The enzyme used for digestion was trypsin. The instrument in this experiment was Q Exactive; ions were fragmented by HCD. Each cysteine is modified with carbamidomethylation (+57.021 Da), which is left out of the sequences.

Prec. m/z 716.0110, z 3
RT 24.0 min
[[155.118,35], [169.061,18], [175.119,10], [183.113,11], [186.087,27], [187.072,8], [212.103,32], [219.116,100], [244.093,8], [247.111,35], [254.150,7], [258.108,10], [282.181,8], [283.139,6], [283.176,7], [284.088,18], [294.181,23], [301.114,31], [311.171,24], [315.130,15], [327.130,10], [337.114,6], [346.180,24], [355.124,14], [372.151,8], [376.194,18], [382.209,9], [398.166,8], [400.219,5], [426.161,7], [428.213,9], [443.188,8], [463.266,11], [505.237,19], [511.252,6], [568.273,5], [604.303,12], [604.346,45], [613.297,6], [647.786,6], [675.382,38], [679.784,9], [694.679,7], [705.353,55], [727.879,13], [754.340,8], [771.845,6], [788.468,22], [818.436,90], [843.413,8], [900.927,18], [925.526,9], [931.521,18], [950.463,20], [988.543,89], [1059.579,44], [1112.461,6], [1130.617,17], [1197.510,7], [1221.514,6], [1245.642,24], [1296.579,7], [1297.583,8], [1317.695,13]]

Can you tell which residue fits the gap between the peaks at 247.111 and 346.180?
Here the gap is 99.069, a match for valine (V) with its residue mass of 99.068.

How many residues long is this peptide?
19 amino acid residues.

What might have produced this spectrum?
M[Oxidation]VVDCAHGATYHIAPNVFK (firm, 99%)

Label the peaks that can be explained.
219.116 (a2) | 604.346 (y5) | 675.382 (y6) | 247.111 (b2) | 346.180 (b3) | 311.171 (int. PNV) | 294.181 (y2) | 788.468 (y7) | 950.463 (y17²⁺) | 900.927 (y16²⁺) | 727.879 (y13²⁺) | 1317.695 (y12) | 463.266 (y8²⁺) | 183.113 (b2-CH4SO) | 382.209 (int. APNV) | 925.526 (y8) | 679.784 (b12²⁺) | 282.181 (b3-CH4SO) | 843.413 (y15²⁺) | 694.679 (p-CH4SO³⁺) | 254.150 (y4²⁺) | 283.139 (int. APN) | 771.845 (b14²⁺) | 1221.514 (b11)

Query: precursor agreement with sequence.
Theoretical m/z 716.0118; mass error -1.1 ppm.